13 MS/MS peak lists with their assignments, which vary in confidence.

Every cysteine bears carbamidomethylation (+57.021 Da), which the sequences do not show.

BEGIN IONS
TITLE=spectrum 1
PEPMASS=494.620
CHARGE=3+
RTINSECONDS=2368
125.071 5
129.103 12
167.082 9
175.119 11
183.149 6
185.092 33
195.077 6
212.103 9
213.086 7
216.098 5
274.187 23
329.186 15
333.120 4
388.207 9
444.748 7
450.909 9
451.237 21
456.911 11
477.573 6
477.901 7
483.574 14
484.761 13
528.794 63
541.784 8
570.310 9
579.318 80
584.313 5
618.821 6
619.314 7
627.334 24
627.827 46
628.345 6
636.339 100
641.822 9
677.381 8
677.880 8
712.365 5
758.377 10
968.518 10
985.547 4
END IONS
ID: KVAVEKEKRTFF
Reliability: 0.50
Observed mass: 1480.838 Da
Labelled peaks: 570.310 y4; 677.381 y11++; 677.880 y11++ M+1

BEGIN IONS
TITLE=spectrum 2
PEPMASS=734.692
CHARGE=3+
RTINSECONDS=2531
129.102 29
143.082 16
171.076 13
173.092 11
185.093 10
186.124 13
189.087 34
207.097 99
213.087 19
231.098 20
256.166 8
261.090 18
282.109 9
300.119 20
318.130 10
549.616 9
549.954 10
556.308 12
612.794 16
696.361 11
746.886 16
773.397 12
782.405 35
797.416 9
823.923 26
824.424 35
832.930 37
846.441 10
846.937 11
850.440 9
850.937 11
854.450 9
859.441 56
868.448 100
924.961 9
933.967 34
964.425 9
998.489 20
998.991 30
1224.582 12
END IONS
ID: AALGKDKGKYTEETATAMETS
Reliability: 0.99
Modified residues: none; Cleavages seen: 10 of 20; Species: Trichoplusia ni; Observed mass: 2201.054 Da; Termini: one end was not made by the enzyme
Labelled peaks: 143.082 b2; 173.092 int TA; 186.124 int GK; 189.087 y2-H2O; 207.097 y2; 213.087 int TE-H2O; 231.098 int TE; 256.166 b3; 261.090 int ME; 318.130 y3-H2O; 556.308 b6; 696.361 b13++; 746.886 b14++; 773.397 b15-H2O++; 782.405 b15++; 823.923 b16-H2O++; 824.424 b16-H2O++ M+1; 832.930 b16++; 859.441 b17-H2O++; 868.448 b17++; 924.961 b18-H2O++; 933.967 b18++; 998.489 b19++; 998.991 b19++ M+1

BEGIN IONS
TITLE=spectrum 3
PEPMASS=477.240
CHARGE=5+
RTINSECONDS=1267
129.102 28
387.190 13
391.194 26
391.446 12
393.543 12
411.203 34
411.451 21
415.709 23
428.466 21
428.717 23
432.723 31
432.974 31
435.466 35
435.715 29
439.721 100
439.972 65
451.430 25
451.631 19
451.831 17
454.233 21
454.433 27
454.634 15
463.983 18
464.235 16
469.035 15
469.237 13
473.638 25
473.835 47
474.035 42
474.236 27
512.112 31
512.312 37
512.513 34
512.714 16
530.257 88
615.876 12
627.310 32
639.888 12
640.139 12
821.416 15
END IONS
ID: DERYRERRDREPPPPERE
Reliability: 0.60
Observed mass: 2381.164 Da
Labelled peaks: 411.203 y7++; 454.233 y17^5; 454.433 y17^5 M+1; 454.634 y17^5 M+2; 473.638 precursor-H2O^5; 473.835 precursor-NH3^5; 474.035 precursor-NH3^5 M+1; 474.236 precursor-NH3^5 M+2; 530.257 y4; 627.310 y5; 821.416 y7

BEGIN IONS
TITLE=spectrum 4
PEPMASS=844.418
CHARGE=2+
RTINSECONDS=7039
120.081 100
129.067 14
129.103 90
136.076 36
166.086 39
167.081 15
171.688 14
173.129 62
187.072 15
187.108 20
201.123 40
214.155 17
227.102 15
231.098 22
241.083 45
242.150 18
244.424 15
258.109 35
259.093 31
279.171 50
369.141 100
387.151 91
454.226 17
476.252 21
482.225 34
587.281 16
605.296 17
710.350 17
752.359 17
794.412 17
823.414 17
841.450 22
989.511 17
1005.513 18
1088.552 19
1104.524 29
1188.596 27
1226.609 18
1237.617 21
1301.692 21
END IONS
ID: EEQIAEFKEAFSLF
Reliability: 0.99
Modified residues: none; Cleavages seen: 7 of 13; Species: Trichoplusia ni; Observed mass: 1686.821 Da; Termini: one end was not made by the enzyme
Labelled peaks: 120.081 imm F; 166.086 y1; 173.129 int SL-CO; 201.123 int SL; 214.155 int QI-CO; 231.098 a2; 241.083 b2-H2O; 242.150 int QI; 258.109 int EQ; 259.093 b2; 279.171 y2; 369.141 b3-H2O; 387.151 b3; 476.252 int AEFK; 482.225 b4-H2O; 841.450 y7; 1104.524 b9; 1188.596 y10; 1301.692 y11

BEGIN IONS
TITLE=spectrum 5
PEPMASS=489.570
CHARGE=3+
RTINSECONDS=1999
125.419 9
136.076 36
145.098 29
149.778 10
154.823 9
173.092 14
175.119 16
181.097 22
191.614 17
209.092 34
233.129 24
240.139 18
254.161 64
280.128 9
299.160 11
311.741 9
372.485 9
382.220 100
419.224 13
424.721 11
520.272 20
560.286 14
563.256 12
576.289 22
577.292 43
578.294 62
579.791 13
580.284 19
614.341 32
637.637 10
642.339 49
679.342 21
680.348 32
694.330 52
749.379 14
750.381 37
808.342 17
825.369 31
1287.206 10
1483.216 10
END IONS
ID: RPQPYMNNRQY
Reliability: 0.99
Modified residues: none; Cleavages seen: 6 of 10; Species: Trichoplusia ni; Observed mass: 1465.688 Da; Termini: one end was not made by the enzyme
Labelled peaks: 136.076 imm Y; 191.614 b3++; 240.139 b4++; 254.161 b2; 382.220 b3; 563.256 y4-NH3; 580.284 y4; 614.341 a5; 642.339 b5; 694.330 y5; 808.342 y6-NH3; 825.369 y6

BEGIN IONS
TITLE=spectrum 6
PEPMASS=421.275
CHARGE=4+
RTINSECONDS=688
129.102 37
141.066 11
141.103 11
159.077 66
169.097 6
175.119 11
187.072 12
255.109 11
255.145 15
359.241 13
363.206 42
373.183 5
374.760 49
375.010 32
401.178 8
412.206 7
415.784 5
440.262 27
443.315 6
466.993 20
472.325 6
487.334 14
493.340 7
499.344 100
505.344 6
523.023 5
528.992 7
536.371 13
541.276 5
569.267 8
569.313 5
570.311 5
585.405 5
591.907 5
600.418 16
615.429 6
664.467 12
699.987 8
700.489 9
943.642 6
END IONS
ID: DAPAKKKLSKKKLAR
Reliability: 0.99
Modified residues: none; Cleavages seen: 12 of 14; Species: Trichoplusia ni; Observed mass: 1681.071 Da; Termini: one end was not made by the enzyme
Labelled peaks: 141.103 int AP-CO; 159.077 a2; 169.097 int AP; 175.119 y1; 187.072 b2; 359.241 y3; 374.760 y13++++; 375.010 y13++++ M+1; 415.784 y7++; 443.315 y11+++; 466.993 y12+++; 472.325 y8++; 487.334 y4; 499.344 y13+++; 523.023 y14+++; 536.371 y9++; 591.907 y10-NH3++; 600.418 y10++; 615.429 y5; 664.467 y11++; 699.987 y12++; 700.489 y12++ M+1; 943.642 y8

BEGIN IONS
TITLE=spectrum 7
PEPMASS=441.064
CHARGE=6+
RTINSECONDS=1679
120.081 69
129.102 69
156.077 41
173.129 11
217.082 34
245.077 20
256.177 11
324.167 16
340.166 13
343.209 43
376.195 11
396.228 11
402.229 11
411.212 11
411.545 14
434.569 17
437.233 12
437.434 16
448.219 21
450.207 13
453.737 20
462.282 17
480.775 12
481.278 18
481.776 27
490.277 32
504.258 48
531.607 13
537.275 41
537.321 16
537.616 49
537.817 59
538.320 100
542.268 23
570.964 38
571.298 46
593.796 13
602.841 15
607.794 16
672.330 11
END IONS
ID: DRKPPEEPQHQPPAKPEKVEPAH
Reliability: 0.60
Observed mass: 2640.340 Da
Labelled peaks: 156.077 y1; 324.167 y3; 448.219 b11+++; 453.737 y8++; 607.794 b10++

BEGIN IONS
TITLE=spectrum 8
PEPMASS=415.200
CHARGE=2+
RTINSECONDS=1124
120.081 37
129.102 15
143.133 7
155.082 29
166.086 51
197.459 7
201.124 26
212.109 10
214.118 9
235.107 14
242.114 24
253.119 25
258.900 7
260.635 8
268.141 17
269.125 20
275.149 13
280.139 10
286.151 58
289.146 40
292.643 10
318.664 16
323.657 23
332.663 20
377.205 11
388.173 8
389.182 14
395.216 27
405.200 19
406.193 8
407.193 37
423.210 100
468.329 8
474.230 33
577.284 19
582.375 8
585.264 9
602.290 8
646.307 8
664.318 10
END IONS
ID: ERHPGSF
Reliability: 0.99
Modified residues: none; Cleavages seen: 5 of 6; Species: Trichoplusia ni; Observed mass: 828.385 Da; Termini: one end was not made by the enzyme
Labelled peaks: 120.081 imm F; 155.082 int PG; 166.086 y1; 235.107 y2-H2O; 242.114 int PGS; 253.119 y2; 260.635 b4++; 268.141 b2-H2O; 269.125 b2-NH3; 280.139 b5-H2O++; 286.151 b2; 289.146 b5++; 323.657 b6-H2O++; 332.663 b6++; 389.182 y4-H2O; 395.216 a3; 405.200 b3-H2O; 406.193 precursor-H2O++; 407.193 y4; 423.210 b3; 577.284 b5; 646.307 b6-H2O; 664.318 b6

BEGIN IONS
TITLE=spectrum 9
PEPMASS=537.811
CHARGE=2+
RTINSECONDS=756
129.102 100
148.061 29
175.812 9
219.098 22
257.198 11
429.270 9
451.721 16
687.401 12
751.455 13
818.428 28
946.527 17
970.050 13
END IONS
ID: KKGAKLTEAE
Reliability: 0.90
Modified residues: none; Cleavages seen: 4 of 9; Observed mass: 1073.607 Da; Termini: one end was not made by the enzyme
Labelled peaks: 148.061 y1; 219.098 y2; 257.198 b2; 818.428 y8; 946.527 y9

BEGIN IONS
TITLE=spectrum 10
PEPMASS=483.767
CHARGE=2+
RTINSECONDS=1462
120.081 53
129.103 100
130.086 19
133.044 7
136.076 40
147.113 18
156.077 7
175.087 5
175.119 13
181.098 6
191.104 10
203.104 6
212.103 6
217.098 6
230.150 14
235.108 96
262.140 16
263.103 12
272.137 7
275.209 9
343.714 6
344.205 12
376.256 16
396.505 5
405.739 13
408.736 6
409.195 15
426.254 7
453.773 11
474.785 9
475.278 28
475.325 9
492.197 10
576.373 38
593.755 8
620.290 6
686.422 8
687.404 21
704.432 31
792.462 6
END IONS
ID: DFQTVTKK
Reliability: 0.99
Modified residues: none; Cleavages seen: 7 of 7; Observed mass: 965.519 Da; Termini: one end was not made by the enzyme
Labelled peaks: 120.081 imm F; 129.103 y1-H2O; 130.086 y1-NH3; 147.113 y1; 230.150 int TK; 235.108 a2; 263.103 b2; 275.209 y2; 343.714 y6-H2O++; 344.205 y6-NH3++; 376.256 y3; 426.254 y7++; 475.325 y4; 576.373 y5; 686.422 y6-H2O; 687.404 y6-NH3; 704.432 y6

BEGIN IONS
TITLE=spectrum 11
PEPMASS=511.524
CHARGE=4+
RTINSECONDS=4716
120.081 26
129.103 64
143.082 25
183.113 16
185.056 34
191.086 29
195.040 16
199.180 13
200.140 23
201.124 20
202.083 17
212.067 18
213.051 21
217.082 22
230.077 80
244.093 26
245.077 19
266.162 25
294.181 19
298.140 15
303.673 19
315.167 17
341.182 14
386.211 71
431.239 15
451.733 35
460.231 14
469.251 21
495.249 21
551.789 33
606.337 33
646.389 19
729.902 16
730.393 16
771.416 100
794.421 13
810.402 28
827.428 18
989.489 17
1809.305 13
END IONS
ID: DNILKNEILSMPDKHKF picked at isotope +1
Reliability: 0.99
Modified residues: none; Cleavages seen: 8 of 16; Species: Trichoplusia ni; Observed mass: 2042.067 Da (M+1 peak)
Labelled peaks: 120.081 imm F; 183.113 int LS-H2O; 201.124 int LS; 202.083 a2; 212.067 b2-H2O; 213.051 b2-NH3; 230.077 b2; 244.093 int NE; 266.162 int KH; 294.181 y2; 315.167 a3; 341.182 b6-NH3++; 386.211 y6++; 431.239 y3; 451.733 y7++; 495.249 y8++; 551.789 y9++; 606.337 int PDKHK; 771.416 y6; 810.402 b7-NH3; 827.428 b7; 989.489 y8

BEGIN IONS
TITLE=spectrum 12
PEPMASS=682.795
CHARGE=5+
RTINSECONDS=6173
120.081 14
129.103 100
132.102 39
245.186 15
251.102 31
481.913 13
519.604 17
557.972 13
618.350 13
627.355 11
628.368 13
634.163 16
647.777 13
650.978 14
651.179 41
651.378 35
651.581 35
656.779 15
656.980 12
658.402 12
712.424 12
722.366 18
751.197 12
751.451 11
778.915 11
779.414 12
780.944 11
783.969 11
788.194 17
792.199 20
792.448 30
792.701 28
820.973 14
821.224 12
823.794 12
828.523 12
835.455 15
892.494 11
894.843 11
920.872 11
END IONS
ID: DYKDSLKQKAEHLIIKGFPEKIVKLNELL
Reliability: 0.90
Modified residues: none; Cleavages seen: 7 of 28; Species: Trichoplusia ni; Observed mass: 3408.939 Da; Termini: one end was not made by the enzyme
Labelled peaks: 120.081 imm F; 132.102 y1; 245.186 y2; 251.102 a2; 481.913 b12+++; 519.604 b13+++; 712.424 y6-NH3; 722.366 b12++; 778.915 b13++; 779.414 b13++ M+1; 823.794 b21+++; 828.523 y7; 835.455 b14++

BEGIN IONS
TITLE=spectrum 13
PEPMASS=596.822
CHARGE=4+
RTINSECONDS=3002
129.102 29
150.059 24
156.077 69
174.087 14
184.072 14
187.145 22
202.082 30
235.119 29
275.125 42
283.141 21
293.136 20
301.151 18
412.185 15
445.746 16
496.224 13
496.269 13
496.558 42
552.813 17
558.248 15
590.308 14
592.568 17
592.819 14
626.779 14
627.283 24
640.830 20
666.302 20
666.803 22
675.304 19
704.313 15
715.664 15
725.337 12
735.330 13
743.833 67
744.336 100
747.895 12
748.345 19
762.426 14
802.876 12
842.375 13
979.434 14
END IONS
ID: DKRFSKQTITSETIERKSVM
Reliability: 0.90
Modified residues: none; Cleavages seen: 6 of 19; Species: Trichoplusia ni; Observed mass: 2383.259 Da; Termini: one end was not made by the enzyme
Labelled peaks: 150.059 y1; 445.746 b7++; 496.269 b8++; 552.813 b9++; 590.308 y10++; 592.568 precursor-NH3++++; 592.819 precursor-NH3++++ M+1; 640.830 y11++; 747.895 y13++; 762.426 b6

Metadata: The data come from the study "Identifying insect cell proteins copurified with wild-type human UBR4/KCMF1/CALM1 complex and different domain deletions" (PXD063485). This one is from Trichoplusia ni. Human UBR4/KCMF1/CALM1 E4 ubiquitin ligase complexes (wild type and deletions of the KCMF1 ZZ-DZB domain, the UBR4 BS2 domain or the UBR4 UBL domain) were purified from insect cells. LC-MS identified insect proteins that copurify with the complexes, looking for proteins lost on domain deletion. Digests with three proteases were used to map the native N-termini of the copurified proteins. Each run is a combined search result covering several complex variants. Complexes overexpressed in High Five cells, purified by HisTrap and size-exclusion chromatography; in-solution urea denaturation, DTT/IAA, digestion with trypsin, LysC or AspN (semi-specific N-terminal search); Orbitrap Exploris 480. Conditions of this sample: strain: High Five cells; material: purified recombinant human UBR4/KCMF1/CALM1 complex with copurified insect proteins; extract: HisTrap affinity and size-exclusion purification. The digesting enzyme was Asp-N. Instrument and fragmentation method: Orbitrap Exploris 480, HCD.